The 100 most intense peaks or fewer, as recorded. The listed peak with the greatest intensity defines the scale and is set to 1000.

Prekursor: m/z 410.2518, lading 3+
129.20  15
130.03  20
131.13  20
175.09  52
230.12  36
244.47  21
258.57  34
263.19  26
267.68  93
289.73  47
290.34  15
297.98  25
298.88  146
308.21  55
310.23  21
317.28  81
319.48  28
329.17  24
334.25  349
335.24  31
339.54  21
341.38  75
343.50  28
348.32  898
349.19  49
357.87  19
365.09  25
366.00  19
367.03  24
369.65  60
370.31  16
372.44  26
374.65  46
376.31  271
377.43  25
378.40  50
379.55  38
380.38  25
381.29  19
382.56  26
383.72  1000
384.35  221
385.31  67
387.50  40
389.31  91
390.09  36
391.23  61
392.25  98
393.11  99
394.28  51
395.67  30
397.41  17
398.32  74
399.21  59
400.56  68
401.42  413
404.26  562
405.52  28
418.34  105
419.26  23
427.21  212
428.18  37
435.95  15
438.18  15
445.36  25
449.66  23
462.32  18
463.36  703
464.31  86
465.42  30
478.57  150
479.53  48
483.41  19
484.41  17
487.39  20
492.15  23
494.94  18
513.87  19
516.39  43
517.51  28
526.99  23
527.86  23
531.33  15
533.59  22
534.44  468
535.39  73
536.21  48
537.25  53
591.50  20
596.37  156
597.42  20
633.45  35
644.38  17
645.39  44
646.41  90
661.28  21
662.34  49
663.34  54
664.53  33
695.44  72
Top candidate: [TMT6plex]-HASAVASK[TMT6plex]
Estimated probability: 99%
Molecular formula: C48[13C]8H95N13[15N]2O15
Monoisotopic mass: 1227.7341 Da
Bonds covered: 4 of 7
Protein: FMR1-interacting protein NUFIP2 (NUFIP2, Q7Z417)
Position in protein: 323-330
Precursor neutral mass: 1227.734 Da
Interpreted peaks: 267.68 y3²⁺, 298.88 b4²⁺, 317.28 y4²⁺, 348.32 b5²⁺, 376.31 y1, 377.43 y1 13C, 383.72 b6²⁺, 404.26 prec-H2O³⁺, 418.34 b7-H2O²⁺, 427.21 b7²⁺, 445.36 y2-H2O, 463.36 y2, 464.31 y2 13C, 516.39 y3-H2O, 534.44 y3, 535.39 y3 13C, 596.37 b4, 597.42 b4 13C, 633.45 y4, 695.44 b5

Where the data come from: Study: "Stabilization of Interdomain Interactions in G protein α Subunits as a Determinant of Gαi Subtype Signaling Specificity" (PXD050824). The origin of the sample is Homo sapiens. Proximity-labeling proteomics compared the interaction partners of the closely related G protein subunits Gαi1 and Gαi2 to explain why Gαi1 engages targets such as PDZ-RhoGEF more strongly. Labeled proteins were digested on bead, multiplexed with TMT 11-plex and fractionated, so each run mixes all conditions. Protein cleavage by trypsin. Spectra were recorded on Orbitrap Fusion using CID fragmentation. Low-resolution MS/MS; allow 0.5 m/z on fragment masses.